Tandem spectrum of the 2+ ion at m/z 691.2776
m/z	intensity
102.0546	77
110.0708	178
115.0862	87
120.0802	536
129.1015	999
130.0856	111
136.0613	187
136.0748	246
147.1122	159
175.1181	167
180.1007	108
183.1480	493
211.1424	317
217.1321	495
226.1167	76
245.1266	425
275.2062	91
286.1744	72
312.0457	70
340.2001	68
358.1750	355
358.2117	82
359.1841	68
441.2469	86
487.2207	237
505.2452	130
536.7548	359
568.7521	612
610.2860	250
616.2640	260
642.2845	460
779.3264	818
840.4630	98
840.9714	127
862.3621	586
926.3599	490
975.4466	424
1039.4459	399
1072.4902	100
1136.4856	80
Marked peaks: 175.1181 y1 | 245.1266 b2 | 358.2117 b3 | 505.2452 b4 | 487.2207 y4-H3PO4 | 616.2640 y5-H3PO4 | 779.3264 y6-H3PO4 | 926.3599 y7-H3PO4 | 1039.4459 y8-H3PO4 | 1136.4856 y9-H3PO4 | 568.7521 y9-H3PO4++ | 340.2001 b3-H2O | 441.2469 b4-CH4SO | 217.1321 a2 | 642.2845 precursor-H3PO4++ | 183.1480 internal-PL-CO | 211.1424 internal-PL | 102.0546 E immonium | 120.0802 F immonium | 136.0748 Y immonium
Leading candidate: FPLM[Oxidation]YEENS[Phospho]R
How sure: high
Molecular formula: C57H85N14O22PS; Theoretical neutral mass: 1380.5421 Da; Stretches of unproven order: F1-P2, Y5-S9

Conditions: Organisms in this study: Macaca mulatta and Rattus norvegicus. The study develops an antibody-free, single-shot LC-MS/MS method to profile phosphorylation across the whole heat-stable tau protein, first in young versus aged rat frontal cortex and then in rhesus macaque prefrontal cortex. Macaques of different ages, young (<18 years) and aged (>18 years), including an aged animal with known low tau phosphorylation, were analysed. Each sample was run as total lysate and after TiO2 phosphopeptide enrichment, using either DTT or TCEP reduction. The protease used was trypsin. The mass spectrometer used for acquisition was Q Exactive.